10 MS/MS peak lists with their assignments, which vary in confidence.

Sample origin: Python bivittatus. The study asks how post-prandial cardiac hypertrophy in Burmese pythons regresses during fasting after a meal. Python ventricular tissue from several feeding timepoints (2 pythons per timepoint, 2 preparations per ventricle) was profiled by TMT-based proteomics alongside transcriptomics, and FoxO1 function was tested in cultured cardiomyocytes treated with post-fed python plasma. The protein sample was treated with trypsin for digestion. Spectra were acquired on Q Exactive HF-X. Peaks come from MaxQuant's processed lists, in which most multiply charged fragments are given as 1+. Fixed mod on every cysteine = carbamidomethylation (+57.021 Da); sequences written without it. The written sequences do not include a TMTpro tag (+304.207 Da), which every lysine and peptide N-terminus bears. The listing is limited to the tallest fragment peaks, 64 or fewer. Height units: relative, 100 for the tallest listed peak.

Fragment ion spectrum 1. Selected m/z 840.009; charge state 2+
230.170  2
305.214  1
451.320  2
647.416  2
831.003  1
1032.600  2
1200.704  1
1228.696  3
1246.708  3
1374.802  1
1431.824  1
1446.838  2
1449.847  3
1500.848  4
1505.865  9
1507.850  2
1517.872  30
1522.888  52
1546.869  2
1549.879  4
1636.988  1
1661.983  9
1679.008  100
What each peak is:
- 451.320: y1
- 1032.600: y6
- 647.416: b3
- 1228.696: b8
- 1200.704: a8
- 831.003: precursor-H2O 2+
- 1679.008: precursor
- 305.214: tag ion
Best candidate: SVRPNLQEK, 90%
PTMs: only the fixed ones
Formula: C61[13C]14H129N17[15N]4O21
Matched intensity: 48%
Order not fixed by the main ion series: S1-R3, P4-E8

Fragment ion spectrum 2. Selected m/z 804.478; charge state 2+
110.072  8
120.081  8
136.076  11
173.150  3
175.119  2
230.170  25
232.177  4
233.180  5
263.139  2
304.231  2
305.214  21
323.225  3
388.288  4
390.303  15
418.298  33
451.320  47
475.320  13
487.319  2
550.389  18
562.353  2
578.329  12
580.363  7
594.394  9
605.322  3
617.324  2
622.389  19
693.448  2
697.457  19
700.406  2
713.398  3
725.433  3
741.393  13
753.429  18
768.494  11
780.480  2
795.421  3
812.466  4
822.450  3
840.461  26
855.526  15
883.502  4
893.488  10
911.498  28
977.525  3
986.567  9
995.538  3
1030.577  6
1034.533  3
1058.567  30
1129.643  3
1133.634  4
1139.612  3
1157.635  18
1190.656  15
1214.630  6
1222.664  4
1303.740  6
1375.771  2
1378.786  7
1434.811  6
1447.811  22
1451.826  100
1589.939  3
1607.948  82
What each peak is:
- 451.320: y1
- 550.389: y2
- 697.457: y3
- 768.494: y4
- 855.526: y5
- 986.567: y6
- 1133.634: y7
- 1190.656: y8
- 418.298: b1
- 475.320: b2
- 622.389: b3
- 753.429: b4
- 840.461: b5
- 911.498: b6
- 1058.567: b7
- 1157.635: b8
- 822.450: b5-H2O
- 893.488: b6-H2O
- 390.303: a1
- 594.394: a3
- 725.433: a4
- 812.466: a5
- 883.502: a6
- 1030.577: a7
- 1129.643: a8
- 1607.948: precursor
- 120.081: imm(F)
- 305.214: tag ion
Best candidate: LGFMSAFVK, 99%
PTMs: only the fixed ones
Formula: C64[13C]14H124N12[15N]4O17S
Matched intensity: 63%
Order not fixed by the main ion series: none

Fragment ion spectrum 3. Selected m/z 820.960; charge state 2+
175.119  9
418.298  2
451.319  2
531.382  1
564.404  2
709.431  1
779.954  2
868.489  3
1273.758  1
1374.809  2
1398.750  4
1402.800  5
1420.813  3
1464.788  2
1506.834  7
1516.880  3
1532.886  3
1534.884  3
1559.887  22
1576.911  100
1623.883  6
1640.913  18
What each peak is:
- 175.119: y1
- 709.431: b3
- 868.489: y8-CH4SO
- 1273.758: b9-CH4SO
- 1402.800: b10-CH4SO
- 1640.913: precursor
Best candidate: TFRPSAM[+15.9949]LIER, 60% or something unlisted, 40%

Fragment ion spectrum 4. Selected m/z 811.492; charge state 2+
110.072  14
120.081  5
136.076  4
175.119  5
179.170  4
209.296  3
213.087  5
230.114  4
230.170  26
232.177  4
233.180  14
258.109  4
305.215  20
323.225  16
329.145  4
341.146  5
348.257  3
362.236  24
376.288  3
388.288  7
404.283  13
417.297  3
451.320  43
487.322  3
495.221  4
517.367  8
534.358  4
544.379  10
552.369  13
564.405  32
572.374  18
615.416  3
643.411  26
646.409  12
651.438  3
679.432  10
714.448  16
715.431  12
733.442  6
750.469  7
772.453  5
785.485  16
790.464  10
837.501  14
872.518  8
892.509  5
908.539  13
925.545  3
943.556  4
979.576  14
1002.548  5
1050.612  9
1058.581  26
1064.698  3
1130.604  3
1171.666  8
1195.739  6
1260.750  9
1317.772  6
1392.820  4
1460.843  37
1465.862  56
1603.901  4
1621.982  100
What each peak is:
- 451.320: y1
- 564.405: y2
- 679.432: y3
- 750.469: y4
- 837.501: y5
- 908.539: y6
- 979.576: y7
- 1050.612: y8
- 1260.750: y10
- 362.236: b1
- 572.374: b3
- 643.411: b4
- 714.448: b5
- 785.485: b6
- 872.518: b7
- 943.556: b8
- 1058.581: b9
- 1171.666: b10
- 733.442: y4-NH3
- 925.545: b8-H2O
- 544.379: a3
- 615.416: a4
- 1621.982: precursor
- 230.114: AAS internal
- 305.215: tag ion
Best candidate: GPLAAASADLK, 99%
PTMs: only the fixed ones
Formula: C60[13C]14H126N14[15N]4O21
Matched intensity: 56%
Order not fixed by the main ion series: P2-L3

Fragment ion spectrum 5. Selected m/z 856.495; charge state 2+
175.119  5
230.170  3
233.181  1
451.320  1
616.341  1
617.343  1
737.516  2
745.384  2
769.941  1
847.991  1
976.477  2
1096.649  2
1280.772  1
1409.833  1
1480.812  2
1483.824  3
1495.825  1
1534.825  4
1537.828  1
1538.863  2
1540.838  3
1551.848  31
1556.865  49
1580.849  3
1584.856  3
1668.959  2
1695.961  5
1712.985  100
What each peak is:
- 175.119: y1
- 616.341: y5
- 745.384: y6
- 737.516: b1
- 1096.649: b4
- 1280.772: b6
Best candidate: KTEEIAQER, 90%
PTMs: only the fixed ones
Formula: C61[13C]14H128N16[15N]4O24
Matched intensity: 6%
Order not fixed by the main ion series: T2-E3, I5-A6, Q7-E8

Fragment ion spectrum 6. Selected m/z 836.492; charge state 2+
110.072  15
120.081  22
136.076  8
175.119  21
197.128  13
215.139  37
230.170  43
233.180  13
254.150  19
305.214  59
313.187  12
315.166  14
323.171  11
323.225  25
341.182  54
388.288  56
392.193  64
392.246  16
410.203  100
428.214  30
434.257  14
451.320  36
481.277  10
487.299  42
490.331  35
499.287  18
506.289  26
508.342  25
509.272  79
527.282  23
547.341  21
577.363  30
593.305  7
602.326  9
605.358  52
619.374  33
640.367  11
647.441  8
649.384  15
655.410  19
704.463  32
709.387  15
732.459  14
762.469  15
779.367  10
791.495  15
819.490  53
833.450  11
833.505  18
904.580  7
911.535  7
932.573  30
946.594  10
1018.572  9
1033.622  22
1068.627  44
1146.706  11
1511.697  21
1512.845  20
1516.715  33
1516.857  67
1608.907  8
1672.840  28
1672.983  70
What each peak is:
- 451.320: y1
- 508.342: y2
- 655.410: y3
- 392.246: b1
- 506.289: b3
- 605.358: b4
- 833.450: b6
- 490.331: y2-H2O
- 577.363: a4
- 120.081: imm(F)
- 305.214: tag ion
Best candidate: SGGVPMLAFGK, 90%
PTMs: only the fixed ones
Formula: C64[13C]14H128N14[15N]4O19S
Matched intensity: 19%
Order not fixed by the main ion series: P5-M6, L7-A8

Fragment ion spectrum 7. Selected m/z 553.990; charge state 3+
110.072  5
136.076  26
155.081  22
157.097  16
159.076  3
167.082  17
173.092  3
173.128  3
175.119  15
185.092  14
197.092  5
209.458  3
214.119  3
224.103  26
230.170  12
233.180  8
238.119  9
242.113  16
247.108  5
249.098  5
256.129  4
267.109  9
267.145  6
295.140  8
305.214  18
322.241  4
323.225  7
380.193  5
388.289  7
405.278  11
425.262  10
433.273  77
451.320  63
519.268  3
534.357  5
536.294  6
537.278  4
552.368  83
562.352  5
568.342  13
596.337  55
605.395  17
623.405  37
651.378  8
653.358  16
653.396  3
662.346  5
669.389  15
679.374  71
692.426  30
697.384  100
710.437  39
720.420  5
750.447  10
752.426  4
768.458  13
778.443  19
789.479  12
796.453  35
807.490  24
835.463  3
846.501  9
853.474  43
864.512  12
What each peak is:
- 451.320: y1
- 552.368: y2
- 623.405: y3
- 710.437: y4
- 807.490: y5
- 864.512: y6
- 433.273: b1
- 596.337: b2
- 697.384: b3
- 796.453: b4
- 853.474: b5
- 534.357: y2-H2O
- 605.395: y3-H2O
- 692.426: y4-H2O
- 789.479: y5-H2O
- 846.501: y6-H2O
- 679.374: b3-H2O
- 778.443: b4-H2O
- 835.463: b5-H2O
- 405.278: a1
- 568.342: a2
- 669.389: a3
- 768.458: a4
- 155.081: GP internal
- 157.097: VG internal
- 159.076: SA internal
- 167.082: PS-H2O internal
- 173.092: AT internal
- 185.092: PS internal
- 224.103: GPS-H2O internal
- 238.119: PSA-H2O internal
- 242.113: GPS internal
- 256.129: PSA internal
- 136.076: imm(Y)
- 305.214: tag ion
Best candidate: QYTVGPSATK, 99%
PTMs: only the fixed ones
Formula: C62[13C]14H124N14[15N]4O22
Matched intensity: 84%
Order not fixed by the main ion series: none

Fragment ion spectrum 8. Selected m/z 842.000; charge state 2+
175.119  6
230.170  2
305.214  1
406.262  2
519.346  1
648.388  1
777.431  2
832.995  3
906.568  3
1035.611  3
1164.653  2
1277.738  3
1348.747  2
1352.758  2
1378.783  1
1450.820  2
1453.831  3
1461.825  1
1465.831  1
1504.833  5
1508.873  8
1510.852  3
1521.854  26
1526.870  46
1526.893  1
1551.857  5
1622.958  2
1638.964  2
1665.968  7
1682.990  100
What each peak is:
- 175.119: y1
- 906.568: y5
- 1035.611: y6
- 1164.653: y7
- 1277.738: y8
- 406.262: b1
- 519.346: b2
- 648.388: b3
- 777.431: b4
- 1508.873: b8
- 832.995: precursor-H2O 2+
- 1682.990: precursor
- 305.214: tag ion
Best candidate: TLEEALKDR, 90%
PTMs: only the fixed ones
Formula: C61[13C]14H129N15[15N]4O23
Matched intensity: 55%
Order not fixed by the main ion series: A5-D8

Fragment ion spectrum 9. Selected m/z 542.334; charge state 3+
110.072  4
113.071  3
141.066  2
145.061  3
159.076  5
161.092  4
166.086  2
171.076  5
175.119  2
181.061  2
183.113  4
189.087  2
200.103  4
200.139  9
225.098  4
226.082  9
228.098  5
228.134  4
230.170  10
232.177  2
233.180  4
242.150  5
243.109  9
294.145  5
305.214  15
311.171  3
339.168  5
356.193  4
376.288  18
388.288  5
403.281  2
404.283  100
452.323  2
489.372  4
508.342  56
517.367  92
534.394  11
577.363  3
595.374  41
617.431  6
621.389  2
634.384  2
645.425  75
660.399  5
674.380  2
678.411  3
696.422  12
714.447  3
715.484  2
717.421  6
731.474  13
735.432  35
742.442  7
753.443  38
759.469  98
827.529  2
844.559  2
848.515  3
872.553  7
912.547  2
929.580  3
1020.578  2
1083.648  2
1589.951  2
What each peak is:
- 508.342: y2
- 595.374: y3
- 696.422: y4
- 753.443: y5
- 404.283: b1
- 517.367: b2
- 645.425: b3
- 759.469: b4
- 872.553: b5
- 929.580: b6
- 577.363: y3-H2O
- 678.411: y4-H2O
- 735.432: y5-H2O
- 848.515: y6-H2O
- 742.442: b4-NH3
- 912.547: b6-NH3
- 376.288: a1
- 489.372: a2
- 617.431: a3
- 731.474: a4
- 844.559: a5
- 141.066: GT-H2O internal
- 145.061: SG internal
- 159.076: GT internal
- 161.092: TS-CO internal
- 171.076: TS-H2O internal
- 189.087: TS internal
- 200.139: NI-CO internal
- 228.134: NI internal
- 242.150: IQ internal
- 243.109: QN internal
- 356.193: IQN internal
- 305.214: tag ion
Best candidate: VIQNIGTSGK, 99%
PTMs: only the fixed ones
Formula: C59[13C]14H127N15[15N]4O21
Matched intensity: 85%
Order not fixed by the main ion series: G9-K10

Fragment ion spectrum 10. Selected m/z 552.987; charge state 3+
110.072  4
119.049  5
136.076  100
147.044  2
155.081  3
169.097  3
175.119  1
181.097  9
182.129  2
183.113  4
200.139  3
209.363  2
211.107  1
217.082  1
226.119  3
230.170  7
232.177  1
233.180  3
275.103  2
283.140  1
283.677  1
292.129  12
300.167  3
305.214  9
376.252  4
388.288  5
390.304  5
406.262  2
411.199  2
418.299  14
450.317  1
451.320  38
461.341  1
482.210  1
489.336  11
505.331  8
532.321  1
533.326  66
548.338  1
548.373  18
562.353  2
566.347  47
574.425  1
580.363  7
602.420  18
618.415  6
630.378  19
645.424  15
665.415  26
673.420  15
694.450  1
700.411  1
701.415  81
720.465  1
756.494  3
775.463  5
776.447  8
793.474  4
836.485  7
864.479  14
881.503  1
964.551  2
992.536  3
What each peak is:
- 451.320: y1
- 566.347: y2
- 283.677: y2 2+
- 665.415: y3
- 793.474: y4
- 418.299: b1
- 533.326: b2
- 630.378: b3
- 701.415: b4
- 864.479: b5
- 992.536: b6
- 548.338: y2-H2O
- 775.463: y4-H2O
- 776.447: y4-NH3
- 390.304: a1
- 505.331: a2
- 673.420: a4
- 836.485: a5
- 169.097: PA internal
- 292.129: YQ internal
- 136.076: imm(Y)
- 305.214: tag ion
Best candidate: LDPAYQVDK, 99%
PTMs: only the fixed ones
Formula: C63[13C]14H123N13[15N]4O22
Matched intensity: 75%
Order not fixed by the main ion series: none